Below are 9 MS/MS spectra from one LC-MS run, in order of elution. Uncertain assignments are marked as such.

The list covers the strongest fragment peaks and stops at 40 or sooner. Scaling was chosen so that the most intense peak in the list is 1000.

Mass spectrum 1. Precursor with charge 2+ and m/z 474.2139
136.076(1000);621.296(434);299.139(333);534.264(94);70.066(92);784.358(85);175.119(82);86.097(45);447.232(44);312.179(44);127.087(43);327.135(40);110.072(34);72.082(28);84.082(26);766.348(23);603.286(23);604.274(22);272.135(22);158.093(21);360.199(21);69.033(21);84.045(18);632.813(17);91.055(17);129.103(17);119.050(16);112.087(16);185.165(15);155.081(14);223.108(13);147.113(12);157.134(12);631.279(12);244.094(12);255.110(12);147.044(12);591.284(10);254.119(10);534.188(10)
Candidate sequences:
  YYSSSANR, 99%
Labelled peaks:
- 136.08: immonium Y
- 621.30: y_6
- 299.14: a_2
- 534.26: y_5
- 784.36: y_7
- 175.12: y_1
- 447.23: y_4
- 327.14: b_2
- 766.35: y_7-H2O
- 603.29: y_6-H2O
- 604.27: y_6-NH3
- 272.14: y_2-NH3
- 158.09: y_1-NH3
- 360.20: y_3
- 112.09: immonium R-NH3

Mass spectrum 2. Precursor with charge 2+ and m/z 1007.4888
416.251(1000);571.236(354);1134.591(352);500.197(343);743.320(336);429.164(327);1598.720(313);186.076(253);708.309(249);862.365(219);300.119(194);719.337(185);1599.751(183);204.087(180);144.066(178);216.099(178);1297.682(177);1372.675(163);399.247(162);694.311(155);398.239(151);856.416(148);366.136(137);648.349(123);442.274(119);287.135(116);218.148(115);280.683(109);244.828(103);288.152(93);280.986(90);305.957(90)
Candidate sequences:
  (ac)-ADAEAAATHPDHGQAIPTAK, 90%
Labelled peaks:
- 416.25: y_4
- 571.24: b_6
- 1134.59: y_11
- 500.20: b_5
- 743.32: b_8
- 429.16: b_4
- 1598.72: b_16
- 862.37: b_9-H2O
- 300.12: b_3
- 398.24: y_4-H2O
- 218.15: y_2

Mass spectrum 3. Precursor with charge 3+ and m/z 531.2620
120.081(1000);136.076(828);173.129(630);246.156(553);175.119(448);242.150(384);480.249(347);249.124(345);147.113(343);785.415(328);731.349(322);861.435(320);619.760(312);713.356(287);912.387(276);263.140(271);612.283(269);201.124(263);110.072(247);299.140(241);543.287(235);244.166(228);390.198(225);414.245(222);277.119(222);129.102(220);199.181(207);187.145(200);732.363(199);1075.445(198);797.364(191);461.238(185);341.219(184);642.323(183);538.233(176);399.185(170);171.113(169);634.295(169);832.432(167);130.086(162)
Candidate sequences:
  QLVDEFQASGGVGER, 60%
  RPSATEAFPAEMQR picked at isotope +1, 20%
  something else, 20%
Labelled peaks (best match):
- 120.08: immonium F
- 175.12: y_1
- 242.15: b_2
- 732.36: b_6
- 341.22: b_3

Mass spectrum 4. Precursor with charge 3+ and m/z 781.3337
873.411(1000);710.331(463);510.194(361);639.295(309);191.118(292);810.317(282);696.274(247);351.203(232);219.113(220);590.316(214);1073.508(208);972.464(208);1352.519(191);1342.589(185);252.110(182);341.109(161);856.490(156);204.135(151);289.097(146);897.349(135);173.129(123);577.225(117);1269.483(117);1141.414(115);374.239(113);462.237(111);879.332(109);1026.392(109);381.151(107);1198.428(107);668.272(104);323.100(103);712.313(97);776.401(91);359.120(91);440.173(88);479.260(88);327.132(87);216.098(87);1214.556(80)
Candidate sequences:
  HNEEWNSEDGATVYAC(cam)QFGK, 99%
Labelled peaks:
- 710.33: y_6
- 510.19: b_4
- 639.30: y_5
- 810.32: b_6
- 696.27: b_5
- 351.20: y_3
- 1073.51: y_9
- 972.46: y_8
- 1352.52: b_12-H2O
- 252.11: b_2
- 204.14: y_2
- 289.10: internal-C(cam)Q
- 897.35: b_7
- 1269.48: b_11
- 1141.41: b_9
- 462.24: y_4-NH3
- 879.33: b_7-H2O
- 1026.39: b_8
- 381.15: b_3
- 1198.43: b_10
- 440.17: b_7-H2O²⁺
- 479.26: y_4

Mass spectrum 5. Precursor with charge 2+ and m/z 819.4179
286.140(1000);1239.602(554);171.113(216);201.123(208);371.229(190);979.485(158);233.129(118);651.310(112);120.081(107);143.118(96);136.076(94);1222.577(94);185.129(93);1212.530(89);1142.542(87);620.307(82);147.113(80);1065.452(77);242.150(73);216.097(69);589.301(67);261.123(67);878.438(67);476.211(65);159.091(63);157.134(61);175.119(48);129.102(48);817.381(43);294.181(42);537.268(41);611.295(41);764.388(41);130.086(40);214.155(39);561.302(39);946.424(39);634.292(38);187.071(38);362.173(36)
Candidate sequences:
  VADIPYTNINNEFK, 99%
Labelled peaks:
- 286.14: b_3
- 1239.60: y_10
- 171.11: b_2
- 979.49: y_8
- 233.13: internal-PY-CO
- 651.31: y_5
- 120.08: immonium F
- 143.12: a_2
- 136.08: immonium Y
- 1222.58: y_10-NH3
- 1142.54: y_9
- 620.31: y_10²⁺
- 147.11: y_1
- 216.10: internal-TN
- 589.30: internal-PYTNI
- 261.12: internal-PY
- 878.44: y_7
- 476.21: internal-PYTN
- 129.10: y_1-H2O
- 294.18: y_2
- 537.27: y_4
- 611.30: y_10-H2O²⁺
- 764.39: y_6
- 130.09: y_1-NH3
- 187.07: internal-AD
- 362.17: internal-PYT

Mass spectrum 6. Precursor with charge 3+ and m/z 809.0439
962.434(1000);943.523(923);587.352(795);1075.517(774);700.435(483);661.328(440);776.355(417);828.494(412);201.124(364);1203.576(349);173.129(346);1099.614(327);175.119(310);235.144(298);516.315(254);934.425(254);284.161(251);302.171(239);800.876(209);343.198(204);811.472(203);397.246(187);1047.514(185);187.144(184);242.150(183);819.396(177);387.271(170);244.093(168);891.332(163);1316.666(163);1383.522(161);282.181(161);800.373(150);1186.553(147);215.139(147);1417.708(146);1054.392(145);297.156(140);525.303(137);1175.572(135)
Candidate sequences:
  YVDC(cam)HTDYSGQGVDQLAEVIR, 99%
Labelled peaks:
- 943.52: y_8
- 587.35: y_5
- 700.44: y_6
- 828.49: y_7
- 1099.61: y_10
- 175.12: y_1
- 235.14: a_2
- 516.32: y_4
- 811.47: y_7-NH3
- 387.27: y_3
- 891.33: b_7
- 1383.52: b_12
- 1054.39: b_8
Another precursor seems to contribute: TVTLQIWDTAGQER (2+, m/z 809.42): b_2 201.12, b_3 302.17, y_6 661.33, y_7 776.36, y_8 962.43, y_9 1075.52, y_10 1203.58, y_11 1316.67, y_12 1417.71

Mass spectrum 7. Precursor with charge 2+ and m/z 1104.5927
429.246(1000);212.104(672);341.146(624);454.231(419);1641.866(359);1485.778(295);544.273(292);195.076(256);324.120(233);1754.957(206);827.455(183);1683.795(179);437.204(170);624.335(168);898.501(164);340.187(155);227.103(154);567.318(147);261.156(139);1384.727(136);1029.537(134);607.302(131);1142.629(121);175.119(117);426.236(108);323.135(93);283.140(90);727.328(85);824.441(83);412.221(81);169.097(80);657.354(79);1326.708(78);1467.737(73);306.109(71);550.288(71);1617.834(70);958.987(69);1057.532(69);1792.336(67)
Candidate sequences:
  NPEILGVTNQLMAGLLDPANK, 99%
Labelled peaks:
- 429.25: y_4
- 212.10: b_2
- 341.15: b_3
- 454.23: b_4
- 1641.87: y_16
- 1485.78: y_14
- 544.27: y_5
- 195.08: b_2-NH3
- 324.12: b_3-NH3
- 1754.96: y_17
- 827.46: y_8
- 437.20: b_4-NH3
- 624.34: b_6
- 898.50: y_9
- 340.19: internal-PEI
- 227.10: internal-PE
- 567.32: b_5
- 261.16: y_2
- 1384.73: y_13
- 1029.54: y_10
- 1142.63: y_11
- 426.24: a_4
- 323.14: b_3-H2O
- 283.14: internal-PAN
- 412.22: y_4-NH3
- 169.10: internal-PA
- 657.35: y_6
- 550.29: b_5-NH3

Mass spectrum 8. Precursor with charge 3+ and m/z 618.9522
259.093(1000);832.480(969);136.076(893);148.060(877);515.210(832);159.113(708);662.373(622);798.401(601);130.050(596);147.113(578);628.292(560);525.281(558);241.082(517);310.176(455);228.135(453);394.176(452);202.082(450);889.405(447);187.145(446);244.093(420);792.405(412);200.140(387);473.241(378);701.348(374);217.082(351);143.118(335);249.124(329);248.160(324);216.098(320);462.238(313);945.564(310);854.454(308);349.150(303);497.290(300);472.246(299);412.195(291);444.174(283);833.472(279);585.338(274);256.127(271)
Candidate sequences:
  NEEAAINFIFSNLDEE, 90%
Labelled peaks:
- 259.09: y_2-H2O
- 148.06: y_1
- 515.21: b_5
- 130.05: y_1-H2O
- 628.29: b_6
- 889.41: b_8
- 244.09: b_2
- 216.10: a_2
- 462.24: internal-IFSN
- 349.15: internal-FSN
- 444.17: b_4
Another precursor seems to contribute: ATTDPLAGALLGLSDVITK (3+, m/z 619.35): y_1 147.11, y_2 248.16, y_6 662.37, b_9 798.40, y_8 832.48, y_9 945.56

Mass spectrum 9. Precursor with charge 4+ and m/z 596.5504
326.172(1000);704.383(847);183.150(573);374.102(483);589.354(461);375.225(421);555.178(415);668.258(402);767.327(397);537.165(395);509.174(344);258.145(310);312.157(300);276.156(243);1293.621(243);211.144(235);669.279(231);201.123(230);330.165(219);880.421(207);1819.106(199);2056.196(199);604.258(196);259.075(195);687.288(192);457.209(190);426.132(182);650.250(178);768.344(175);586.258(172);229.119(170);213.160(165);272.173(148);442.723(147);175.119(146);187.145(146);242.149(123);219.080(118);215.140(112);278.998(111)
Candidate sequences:
  EM(ox)DYIVLPIDMETIDTLVEK, 90%
Labelled peaks:
- 326.17: internal-PID
- 704.38: y_6
- 183.15: internal-LP-CO
- 374.10: b_3-H2O
- 589.35: y_5
- 375.23: y_3
- 555.18: b_4
- 668.26: b_5
- 767.33: b_6
- 537.17: b_4-H2O
- 258.15: y_2-H2O
- 312.16: internal-TID-H2O
- 276.16: y_2
- 1293.62: y_11
- 211.14: internal-LP
- 201.12: internal-ID-CO
- 330.17: internal-TID
- 880.42: b_7
- 604.26: b_5-CH4SO
- 259.08: b_2-H2O
- 457.21: internal-PIDM
- 426.13: internal-M(ox)DY
- 650.25: b_5-H2O
- 586.26: internal-PIDME
- 229.12: internal-ID
- 213.16: internal-IV
- 187.15: internal-TI-CO
- 215.14: internal-TI

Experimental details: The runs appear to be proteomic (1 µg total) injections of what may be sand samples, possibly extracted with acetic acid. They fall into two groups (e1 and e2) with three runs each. Cleavage enzyme: trypsin. Fragmentation used: HCD.